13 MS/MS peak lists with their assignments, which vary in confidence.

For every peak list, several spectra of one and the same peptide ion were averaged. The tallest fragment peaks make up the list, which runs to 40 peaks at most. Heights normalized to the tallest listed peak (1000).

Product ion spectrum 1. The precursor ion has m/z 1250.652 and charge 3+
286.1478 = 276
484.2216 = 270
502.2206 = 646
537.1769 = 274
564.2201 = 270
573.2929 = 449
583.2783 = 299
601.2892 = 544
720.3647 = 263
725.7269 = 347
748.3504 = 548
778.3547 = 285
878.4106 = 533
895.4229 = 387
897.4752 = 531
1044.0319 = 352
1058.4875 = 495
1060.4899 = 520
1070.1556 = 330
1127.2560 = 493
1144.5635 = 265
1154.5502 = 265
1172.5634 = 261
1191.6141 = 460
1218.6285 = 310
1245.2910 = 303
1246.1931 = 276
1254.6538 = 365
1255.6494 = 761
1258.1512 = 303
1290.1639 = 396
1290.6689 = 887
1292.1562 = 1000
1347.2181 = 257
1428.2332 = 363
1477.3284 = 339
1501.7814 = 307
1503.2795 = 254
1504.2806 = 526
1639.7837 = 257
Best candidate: VWSEVFFYLAQNNVLFEGILLKPSMVTPGADHK
Match confidence: 90%
Elemental formula: C177H265N41O47S
Labelled peaks:
286.1478 = 276 [b2]
484.2216 = 270 [b4-H2O]
502.2206 = 646 [b4]
537.1769 = 274 [none]
564.2201 = 270 [none]
573.2929 = 449 [a5]
583.2783 = 299 [b5-H2O]
601.2892 = 544 [b5]
720.3647 = 263 [a6]
725.7269 = 347 [none]
748.3504 = 548 [b6]
778.3547 = 285 [none]
878.4106 = 533 [none]
895.4229 = 387 [b7]
897.4752 = 531 [none]
1044.0319 = 352 [none]
1058.4875 = 495 [b8]
1060.4899 = 520 [none]
1070.1556 = 330 [none]
1127.2560 = 493 [none]
1144.5635 = 265 [none]
1154.5502 = 265 [none]
1172.5634 = 261 [none]
1191.6141 = 460 [none]
1218.6285 = 310 [none]
1245.2910 = 303 [none]
1246.1931 = 276 [none]
1254.6538 = 365 [y23(2+)]
1255.6494 = 761 [none]
1258.1512 = 303 [none]
1290.1639 = 396 [y24(2+)]
1290.6689 = 887 [y24(2+) iso1]
1292.1562 = 1000 [none]
1347.2181 = 257 [none]
1428.2332 = 363 [y26(2+)]
1477.3284 = 339 [none]
1501.7814 = 307 [y27(2+)]
1503.2795 = 254 [none]
1504.2806 = 526 [b26-H2O(2+)]
1639.7837 = 257 [none]

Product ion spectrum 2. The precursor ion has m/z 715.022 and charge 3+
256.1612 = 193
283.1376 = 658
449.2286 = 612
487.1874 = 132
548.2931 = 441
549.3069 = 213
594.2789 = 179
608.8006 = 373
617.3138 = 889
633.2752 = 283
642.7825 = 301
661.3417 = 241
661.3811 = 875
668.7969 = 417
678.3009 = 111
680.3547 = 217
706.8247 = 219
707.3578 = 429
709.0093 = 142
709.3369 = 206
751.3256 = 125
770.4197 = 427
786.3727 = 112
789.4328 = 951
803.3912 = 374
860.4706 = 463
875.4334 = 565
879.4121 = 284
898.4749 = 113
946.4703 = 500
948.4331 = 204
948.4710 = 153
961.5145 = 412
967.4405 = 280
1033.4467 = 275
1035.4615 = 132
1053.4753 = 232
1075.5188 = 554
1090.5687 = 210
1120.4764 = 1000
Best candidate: VELHDIGDSSETAQLVTSNK
Match confidence: 99%
Elemental formula: C89H147N25O36
Labelled peaks:
256.1612 = 193 [none]
283.1376 = 658 [none]
449.2286 = 612 [y4]
487.1874 = 132 [none]
548.2931 = 441 [y5]
549.3069 = 213 [none]
594.2789 = 179 [b5]
608.8006 = 373 [none]
617.3138 = 889 [none]
633.2752 = 283 [b12-H2O(2+)]
642.7825 = 301 [none]
661.3417 = 241 [none]
661.3811 = 875 [y6]
668.7969 = 417 [b13-H2O(2+)]
678.3009 = 111 [none]
680.3547 = 217 [none]
706.8247 = 219 [none]
707.3578 = 429 [b6]
709.0093 = 142 [prec-H2O(3+)]
709.3369 = 206 [prec-NH3(3+)]
751.3256 = 125 [none]
770.4197 = 427 [none]
786.3727 = 112 [none]
789.4328 = 951 [y7]
803.3912 = 374 [none]
860.4706 = 463 [y8]
875.4334 = 565 [none]
879.4121 = 284 [b8]
898.4749 = 113 [none]
946.4703 = 500 [none]
948.4331 = 204 [b9-H2O]
948.4710 = 153 [none]
961.5145 = 412 [y9]
967.4405 = 280 [none]
1033.4467 = 275 [none]
1035.4615 = 132 [b10-H2O]
1053.4753 = 232 [b10]
1075.5188 = 554 [none]
1090.5687 = 210 [y10]
1120.4764 = 1000 [none]

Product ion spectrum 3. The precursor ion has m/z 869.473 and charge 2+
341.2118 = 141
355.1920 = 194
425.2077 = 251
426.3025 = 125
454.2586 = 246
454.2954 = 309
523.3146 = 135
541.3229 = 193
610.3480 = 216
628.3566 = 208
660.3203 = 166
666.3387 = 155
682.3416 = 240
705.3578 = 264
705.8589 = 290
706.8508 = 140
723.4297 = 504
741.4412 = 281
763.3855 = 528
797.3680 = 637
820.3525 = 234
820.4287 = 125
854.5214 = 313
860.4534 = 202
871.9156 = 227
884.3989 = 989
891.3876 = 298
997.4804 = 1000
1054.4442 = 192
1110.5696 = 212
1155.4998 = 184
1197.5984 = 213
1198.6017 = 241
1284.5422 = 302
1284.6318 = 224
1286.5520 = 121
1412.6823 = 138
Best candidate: VLLGASSILSN(+0.98)GTVYSR
Match confidence: 99%
Elemental formula: C76H128N20O26
Labelled peaks:
341.2118 = 141 [none]
355.1920 = 194 [none]
425.2077 = 251 [y3]
426.3025 = 125 [a5]
454.2586 = 246 [none]
454.2954 = 309 [b5]
523.3146 = 135 [b6-H2O]
541.3229 = 193 [b6]
610.3480 = 216 [b7-H2O]
628.3566 = 208 [b7]
660.3203 = 166 [none]
666.3387 = 155 [none]
682.3416 = 240 [y6]
705.3578 = 264 [none]
705.8589 = 290 [none]
706.8508 = 140 [y14(2+)]
723.4297 = 504 [b8-H2O]
741.4412 = 281 [b8]
763.3855 = 528 [y15(2+)]
797.3680 = 637 [y7]
820.3525 = 234 [none]
820.4287 = 125 [none]
854.5214 = 313 [b9]
860.4534 = 202 [prec-H2O(2+)]
871.9156 = 227 [none]
884.3989 = 989 [y8]
891.3876 = 298 [none]
997.4804 = 1000 [y9]
1054.4442 = 192 [none]
1110.5696 = 212 [y10]
1155.4998 = 184 [none]
1197.5984 = 213 [y11]
1198.6017 = 241 [y11 iso1]
1284.5422 = 302 [none]
1284.6318 = 224 [y12]
1286.5520 = 121 [none]
1412.6823 = 138 [y14]

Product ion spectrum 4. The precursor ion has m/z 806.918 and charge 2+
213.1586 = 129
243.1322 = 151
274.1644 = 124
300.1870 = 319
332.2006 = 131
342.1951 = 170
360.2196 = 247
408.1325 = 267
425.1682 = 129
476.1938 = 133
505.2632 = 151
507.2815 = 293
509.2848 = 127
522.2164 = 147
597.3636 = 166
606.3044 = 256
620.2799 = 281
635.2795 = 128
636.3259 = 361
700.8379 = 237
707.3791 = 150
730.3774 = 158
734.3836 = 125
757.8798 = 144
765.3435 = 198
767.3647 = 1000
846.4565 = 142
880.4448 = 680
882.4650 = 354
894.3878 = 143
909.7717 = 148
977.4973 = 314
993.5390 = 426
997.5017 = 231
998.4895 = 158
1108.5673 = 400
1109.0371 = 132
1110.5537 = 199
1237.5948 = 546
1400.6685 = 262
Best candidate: VLYEDLLMEFNVK
Match confidence: 99%
Elemental formula: C75H117N15O22S
Labelled peaks:
213.1586 = 129 [b2]
243.1322 = 151 [none]
274.1644 = 124 [none]
300.1870 = 319 [none]
332.2006 = 131 [none]
342.1951 = 170 [int DLL]
360.2196 = 247 [y3]
408.1325 = 267 [int YED]
425.1682 = 129 [none]
476.1938 = 133 [none]
505.2632 = 151 [b4]
507.2815 = 293 [y4]
509.2848 = 127 [none]
522.2164 = 147 [none]
597.3636 = 166 [none]
606.3044 = 256 [none]
620.2799 = 281 [b5]
635.2795 = 128 [none]
636.3259 = 361 [y5]
700.8379 = 237 [y11(2+)]
707.3791 = 150 [none]
730.3774 = 158 [none]
734.3836 = 125 [none]
757.8798 = 144 [none]
765.3435 = 198 [none]
767.3647 = 1000 [y6]
846.4565 = 142 [b7]
880.4448 = 680 [y7]
882.4650 = 354 [none]
894.3878 = 143 [none]
909.7717 = 148 [none]
977.4973 = 314 [b8]
993.5390 = 426 [y8]
997.5017 = 231 [none]
998.4895 = 158 [none]
1108.5673 = 400 [y9]
1109.0371 = 132 [none]
1110.5537 = 199 [none]
1237.5948 = 546 [y10]
1400.6685 = 262 [y11]

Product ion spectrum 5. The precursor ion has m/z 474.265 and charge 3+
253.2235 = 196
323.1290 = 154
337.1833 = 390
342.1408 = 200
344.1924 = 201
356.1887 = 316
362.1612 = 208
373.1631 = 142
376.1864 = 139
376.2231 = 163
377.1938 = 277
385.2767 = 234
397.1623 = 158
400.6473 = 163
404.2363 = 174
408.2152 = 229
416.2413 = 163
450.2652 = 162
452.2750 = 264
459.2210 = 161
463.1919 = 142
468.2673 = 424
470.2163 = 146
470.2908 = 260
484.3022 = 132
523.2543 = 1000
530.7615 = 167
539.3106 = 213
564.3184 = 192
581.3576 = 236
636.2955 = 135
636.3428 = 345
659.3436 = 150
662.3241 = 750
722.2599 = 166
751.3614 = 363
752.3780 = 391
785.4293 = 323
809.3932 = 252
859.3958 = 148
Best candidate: VLLSGSLDLFSNR
Match confidence: 90%
Elemental formula: C63H105N17O20
Labelled peaks:
253.2235 = 196 [none]
323.1290 = 154 [none]
337.1833 = 390 [none]
342.1408 = 200 [none]
344.1924 = 201 [none]
356.1887 = 316 [none]
362.1612 = 208 [none]
373.1631 = 142 [int GSLD]
376.1864 = 139 [y3]
376.2231 = 163 [none]
377.1938 = 277 [none]
385.2767 = 234 [none]
397.1623 = 158 [none]
400.6473 = 163 [none]
404.2363 = 174 [none]
408.2152 = 229 [none]
416.2413 = 163 [none]
450.2652 = 162 [none]
452.2750 = 264 [b5-H2O]
459.2210 = 161 [none]
463.1919 = 142 [none]
468.2673 = 424 [none]
470.2163 = 146 [none]
470.2908 = 260 [b5]
484.3022 = 132 [none]
523.2543 = 1000 [y4]
530.7615 = 167 [none]
539.3106 = 213 [b6-H2O]
564.3184 = 192 [none]
581.3576 = 236 [none]
636.2955 = 135 [none]
636.3428 = 345 [y5]
659.3436 = 150 [none]
662.3241 = 750 [none]
722.2599 = 166 [none]
751.3614 = 363 [y6]
752.3780 = 391 [none]
785.4293 = 323 [b8]
809.3932 = 252 [none]
859.3958 = 148 [none]

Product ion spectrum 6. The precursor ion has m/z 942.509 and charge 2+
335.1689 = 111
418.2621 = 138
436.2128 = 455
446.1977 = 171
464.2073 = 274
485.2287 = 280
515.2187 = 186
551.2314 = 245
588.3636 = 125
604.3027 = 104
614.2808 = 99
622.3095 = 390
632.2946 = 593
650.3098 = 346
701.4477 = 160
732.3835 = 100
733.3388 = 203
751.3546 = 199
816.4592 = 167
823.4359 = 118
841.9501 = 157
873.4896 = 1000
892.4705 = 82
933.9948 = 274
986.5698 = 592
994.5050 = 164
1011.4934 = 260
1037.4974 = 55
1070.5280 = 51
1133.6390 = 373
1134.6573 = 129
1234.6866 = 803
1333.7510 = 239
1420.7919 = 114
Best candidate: TTGGFSVTFLGDIVATGLK
Match confidence: 99%
Elemental formula: C86H138N20O27
Labelled peaks:
335.1689 = 111 [none]
418.2621 = 138 [y4]
436.2128 = 455 [a5]
446.1977 = 171 [b5-H2O]
464.2073 = 274 [b5]
485.2287 = 280 [none]
515.2187 = 186 [none]
551.2314 = 245 [b6]
588.3636 = 125 [y6]
604.3027 = 104 [none]
614.2808 = 99 [none]
622.3095 = 390 [a7]
632.2946 = 593 [b7-H2O]
650.3098 = 346 [b7]
701.4477 = 160 [y7]
732.3835 = 100 [none]
733.3388 = 203 [b8-H2O]
751.3546 = 199 [b8]
816.4592 = 167 [y8]
823.4359 = 118 [none]
841.9501 = 157 [none]
873.4896 = 1000 [y9]
892.4705 = 82 [none]
933.9948 = 274 [prec-NH3(2+)]
986.5698 = 592 [y10]
994.5050 = 164 [none]
1011.4934 = 260 [b10]
1037.4974 = 55 [none]
1070.5280 = 51 [none]
1133.6390 = 373 [y11]
1134.6573 = 129 [y11 iso1]
1234.6866 = 803 [y12]
1333.7510 = 239 [y13]
1420.7919 = 114 [y14]

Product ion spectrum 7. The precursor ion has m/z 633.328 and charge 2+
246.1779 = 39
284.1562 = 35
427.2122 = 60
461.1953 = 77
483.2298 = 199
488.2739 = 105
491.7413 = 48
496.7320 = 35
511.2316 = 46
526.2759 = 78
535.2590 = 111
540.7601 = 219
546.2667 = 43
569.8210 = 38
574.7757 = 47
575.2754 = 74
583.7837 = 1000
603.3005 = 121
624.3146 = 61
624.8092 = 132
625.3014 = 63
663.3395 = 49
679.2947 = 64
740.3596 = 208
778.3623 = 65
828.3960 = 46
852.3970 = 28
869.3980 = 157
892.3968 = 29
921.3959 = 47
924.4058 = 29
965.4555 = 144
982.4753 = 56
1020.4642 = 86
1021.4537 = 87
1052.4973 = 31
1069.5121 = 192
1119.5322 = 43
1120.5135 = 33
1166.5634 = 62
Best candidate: VPSLEHDNQVK
Match confidence: 99%
Elemental formula: C54H88N16O19
Labelled peaks:
246.1779 = 39 [y2]
284.1562 = 35 [b3]
427.2122 = 60 [int PSLE]
461.1953 = 77 [none]
483.2298 = 199 [y8-NH3(2+)]
488.2739 = 105 [y4]
491.7413 = 48 [y8(2+)]
496.7320 = 35 [none]
511.2316 = 46 [none]
526.2759 = 78 [b5]
535.2590 = 111 [y9(2+)]
540.7601 = 219 [none]
546.2667 = 43 [none]
569.8210 = 38 [none]
574.7757 = 47 [y10-H2O(2+)]
575.2754 = 74 [y10-NH3(2+)]
583.7837 = 1000 [y10(2+)]
603.3005 = 121 [y5]
624.3146 = 61 [prec-H2O(2+)]
624.8092 = 132 [prec-NH3(2+)]
625.3014 = 63 [prec-NH3(2+) iso1]
663.3395 = 49 [b6]
679.2947 = 64 [int PSLEHD]
740.3596 = 208 [y6]
778.3623 = 65 [b7]
828.3960 = 46 [none]
852.3970 = 28 [none]
869.3980 = 157 [y7]
892.3968 = 29 [b8]
921.3959 = 47 [none]
924.4058 = 29 [none]
965.4555 = 144 [y8-NH3]
982.4753 = 56 [y8]
1020.4642 = 86 [b9]
1021.4537 = 87 [b9 iso1]
1052.4973 = 31 [y9-NH3]
1069.5121 = 192 [y9]
1119.5322 = 43 [b10]
1120.5135 = 33 [none]
1166.5634 = 62 [y10]

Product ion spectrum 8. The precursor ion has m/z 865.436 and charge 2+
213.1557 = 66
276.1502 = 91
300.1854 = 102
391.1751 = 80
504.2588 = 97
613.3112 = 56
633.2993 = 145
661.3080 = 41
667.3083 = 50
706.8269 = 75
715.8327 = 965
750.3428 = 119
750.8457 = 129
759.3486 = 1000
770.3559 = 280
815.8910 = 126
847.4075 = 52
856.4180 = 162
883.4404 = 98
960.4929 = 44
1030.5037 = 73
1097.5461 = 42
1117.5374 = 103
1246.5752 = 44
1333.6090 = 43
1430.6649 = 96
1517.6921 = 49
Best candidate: VLSPSESFIHELDEK
Match confidence: 99%
Elemental formula: C77H120N18O27
Labelled peaks:
213.1557 = 66 [b2]
276.1502 = 91 [y2]
300.1854 = 102 [b3]
391.1751 = 80 [y3]
504.2588 = 97 [y4]
613.3112 = 56 [b6]
633.2993 = 145 [y5]
661.3080 = 41 [int PSESFI]
667.3083 = 50 [y11(2+)]
706.8269 = 75 [y12-H2O(2+)]
715.8327 = 965 [y12(2+)]
750.3428 = 119 [y13-H2O(2+)]
750.8457 = 129 [y13-H2O(2+) iso1]
759.3486 = 1000 [y13(2+)]
770.3559 = 280 [y6]
815.8910 = 126 [y14(2+)]
847.4075 = 52 [b8]
856.4180 = 162 [prec-H2O(2+)]
883.4404 = 98 [y7]
960.4929 = 44 [b9]
1030.5037 = 73 [y8]
1097.5461 = 42 [b10]
1117.5374 = 103 [y9]
1246.5752 = 44 [y10]
1333.6090 = 43 [y11]
1430.6649 = 96 [y12]
1517.6921 = 49 [y13]

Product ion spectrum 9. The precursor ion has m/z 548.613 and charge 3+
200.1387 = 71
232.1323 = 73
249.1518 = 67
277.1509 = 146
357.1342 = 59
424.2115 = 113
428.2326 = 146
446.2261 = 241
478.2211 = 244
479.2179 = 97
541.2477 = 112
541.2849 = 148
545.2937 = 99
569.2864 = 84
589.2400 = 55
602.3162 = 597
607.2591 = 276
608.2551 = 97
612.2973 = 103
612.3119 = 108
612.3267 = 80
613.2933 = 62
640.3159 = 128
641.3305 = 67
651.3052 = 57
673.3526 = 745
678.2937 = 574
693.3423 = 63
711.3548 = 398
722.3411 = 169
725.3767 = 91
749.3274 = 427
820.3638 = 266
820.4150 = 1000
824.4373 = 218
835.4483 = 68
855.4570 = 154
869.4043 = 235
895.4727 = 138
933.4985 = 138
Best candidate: VPSGDLAALAAAESSER
Match confidence: 99%
Elemental formula: C68H114N20O27
Labelled peaks:
200.1387 = 71 [none]
232.1323 = 73 [none]
249.1518 = 67 [none]
277.1509 = 146 [none]
357.1342 = 59 [int PSGD]
424.2115 = 113 [none]
428.2326 = 146 [none]
446.2261 = 241 [none]
478.2211 = 244 [y4]
479.2179 = 97 [y4 iso1]
541.2477 = 112 [int PSGDLA]
541.2849 = 148 [a6]
545.2937 = 99 [none]
569.2864 = 84 [b6]
589.2400 = 55 [y5-H2O]
602.3162 = 597 [none]
607.2591 = 276 [y5]
608.2551 = 97 [y5 iso1]
612.2973 = 103 [none]
612.3119 = 108 [none]
612.3267 = 80 [a7]
613.2933 = 62 [none]
640.3159 = 128 [b7]
641.3305 = 67 [b7 iso1]
651.3052 = 57 [none]
673.3526 = 745 [none]
678.2937 = 574 [y6]
693.3423 = 63 [b8-H2O]
711.3548 = 398 [b8]
722.3411 = 169 [none]
725.3767 = 91 [none]
749.3274 = 427 [y7]
820.3638 = 266 [y8]
820.4150 = 1000 [none]
824.4373 = 218 [b9]
835.4483 = 68 [none]
855.4570 = 154 [none]
869.4043 = 235 [none]
895.4727 = 138 [b10]
933.4985 = 138 [none]

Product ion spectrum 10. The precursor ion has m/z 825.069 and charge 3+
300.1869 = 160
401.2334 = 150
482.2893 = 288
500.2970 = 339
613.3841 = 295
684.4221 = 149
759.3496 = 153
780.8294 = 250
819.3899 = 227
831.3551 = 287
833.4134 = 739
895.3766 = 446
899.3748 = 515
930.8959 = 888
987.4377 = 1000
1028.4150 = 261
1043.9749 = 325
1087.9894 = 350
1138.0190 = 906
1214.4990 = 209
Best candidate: VVTSLIAETTMLWEPSHSN(+0.98)GDGK
Match confidence: 90%
Elemental formula: C107H169N27O38S
Labelled peaks:
300.1869 = 160 [b3]
401.2334 = 150 [int VTSL]
482.2893 = 288 [b5-H2O]
500.2970 = 339 [b5]
613.3841 = 295 [b6]
684.4221 = 149 [b7]
759.3496 = 153 [none]
780.8294 = 250 [none]
819.3899 = 227 [prec-NH3(3+)]
831.3551 = 287 [none]
833.4134 = 739 [none]
895.3766 = 446 [y16(2+)]
899.3748 = 515 [y9]
930.8959 = 888 [y17(2+)]
987.4377 = 1000 [y18(2+)]
1028.4150 = 261 [y10]
1043.9749 = 325 [y19(2+)]
1087.9894 = 350 [none]
1138.0190 = 906 [y21(2+)]
1214.4990 = 209 [y11]

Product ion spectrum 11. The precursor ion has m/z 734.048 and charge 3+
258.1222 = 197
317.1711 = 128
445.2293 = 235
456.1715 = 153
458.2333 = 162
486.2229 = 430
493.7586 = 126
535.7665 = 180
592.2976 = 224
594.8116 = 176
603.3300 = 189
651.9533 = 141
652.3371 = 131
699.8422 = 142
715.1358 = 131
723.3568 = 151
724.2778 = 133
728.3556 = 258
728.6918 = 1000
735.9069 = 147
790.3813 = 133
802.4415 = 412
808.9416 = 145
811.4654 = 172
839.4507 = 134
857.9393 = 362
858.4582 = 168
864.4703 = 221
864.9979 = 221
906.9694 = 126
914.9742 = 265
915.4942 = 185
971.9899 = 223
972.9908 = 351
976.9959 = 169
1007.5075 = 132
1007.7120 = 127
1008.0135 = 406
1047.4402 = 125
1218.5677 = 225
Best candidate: WADIIKPGSVN(+0.98)TDPIFPSNK
Match confidence: 90%
Elemental formula: C101H154N24O31
Labelled peaks:
258.1222 = 197 [b2]
317.1711 = 128 [none]
445.2293 = 235 [y4]
456.1715 = 153 [none]
458.2333 = 162 [a4]
486.2229 = 430 [b4]
493.7586 = 126 [none]
535.7665 = 180 [none]
592.2976 = 224 [y5]
594.8116 = 176 [none]
603.3300 = 189 [none]
651.9533 = 141 [none]
652.3371 = 131 [none]
699.8422 = 142 [b13(2+)]
715.1358 = 131 [none]
723.3568 = 151 [none]
724.2778 = 133 [none]
728.3556 = 258 [prec-NH3(3+)]
728.6918 = 1000 [none]
735.9069 = 147 [none]
790.3813 = 133 [none]
802.4415 = 412 [y7]
808.9416 = 145 [none]
811.4654 = 172 [none]
839.4507 = 134 [none]
857.9393 = 362 [y16(2+)]
858.4582 = 168 [none]
864.4703 = 221 [b8-NH3]
864.9979 = 221 [none]
906.9694 = 126 [none]
914.9742 = 265 [none]
915.4942 = 185 [none]
971.9899 = 223 [y18(2+)]
972.9908 = 351 [none]
976.9959 = 169 [none]
1007.5075 = 132 [y19(2+)]
1007.7120 = 127 [none]
1008.0135 = 406 [none]
1047.4402 = 125 [none]
1218.5677 = 225 [none]

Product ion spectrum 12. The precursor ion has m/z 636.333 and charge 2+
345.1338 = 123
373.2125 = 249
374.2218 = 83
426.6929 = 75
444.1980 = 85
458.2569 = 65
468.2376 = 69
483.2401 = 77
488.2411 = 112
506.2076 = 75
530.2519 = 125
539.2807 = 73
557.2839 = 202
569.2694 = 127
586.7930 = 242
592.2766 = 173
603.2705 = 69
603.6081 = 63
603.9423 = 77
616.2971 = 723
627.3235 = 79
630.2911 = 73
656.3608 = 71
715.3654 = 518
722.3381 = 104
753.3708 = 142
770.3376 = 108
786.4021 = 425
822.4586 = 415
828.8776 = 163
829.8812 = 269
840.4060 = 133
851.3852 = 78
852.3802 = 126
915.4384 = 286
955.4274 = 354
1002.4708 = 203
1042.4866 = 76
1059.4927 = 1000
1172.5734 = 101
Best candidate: VLGSEAVQDPTR
Match confidence: 99%
Elemental formula: C53H90N16O20
Labelled peaks:
345.1338 = 123 [int GSEA]
373.2125 = 249 [y3]
374.2218 = 83 [y3 iso1]
426.6929 = 75 [none]
444.1980 = 85 [none]
458.2569 = 65 [none]
468.2376 = 69 [b5-H2O]
483.2401 = 77 [none]
488.2411 = 112 [y4]
506.2076 = 75 [none]
530.2519 = 125 [y10(2+)]
539.2807 = 73 [b6-H2O]
557.2839 = 202 [b6]
569.2694 = 127 [none]
586.7930 = 242 [y11(2+)]
592.2766 = 173 [none]
603.2705 = 69 [none]
603.6081 = 63 [none]
603.9423 = 77 [none]
616.2971 = 723 [y5]
627.3235 = 79 [prec-H2O(2+)]
630.2911 = 73 [none]
656.3608 = 71 [b7]
715.3654 = 518 [y6]
722.3381 = 104 [none]
753.3708 = 142 [none]
770.3376 = 108 [none]
786.4021 = 425 [y7]
822.4586 = 415 [none]
828.8776 = 163 [none]
829.8812 = 269 [none]
840.4060 = 133 [none]
851.3852 = 78 [none]
852.3802 = 126 [none]
915.4384 = 286 [y8]
955.4274 = 354 [none]
1002.4708 = 203 [y9]
1042.4866 = 76 [none]
1059.4927 = 1000 [y10]
1172.5734 = 101 [y11]

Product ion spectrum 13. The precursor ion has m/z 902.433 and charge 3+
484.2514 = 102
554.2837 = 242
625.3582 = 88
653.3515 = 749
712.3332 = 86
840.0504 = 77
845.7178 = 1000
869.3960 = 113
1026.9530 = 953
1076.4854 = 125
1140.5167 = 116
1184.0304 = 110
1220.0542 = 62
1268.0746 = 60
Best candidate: VAPASGAVPGSQMEPEIDSEHGLDGVR
Match confidence: 60%
Labelled peaks:
484.2514 = 102 [none]
554.2837 = 242 [b7]
625.3582 = 88 [a8]
653.3515 = 749 [b8]
712.3332 = 86 [y13(2+)]
840.0504 = 77 [none]
845.7178 = 1000 [y25(3+)]
869.3960 = 113 [y26(3+)]
1026.9530 = 953 [y19(2+)]
1076.4854 = 125 [y20(2+)]
1140.5167 = 116 [y22(2+)]
1184.0304 = 110 [y23(2+)]
1220.0542 = 62 [none]
1268.0746 = 60 [y25(2+)]

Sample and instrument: Sample origin: Zea mays. Fragmentation type: CID.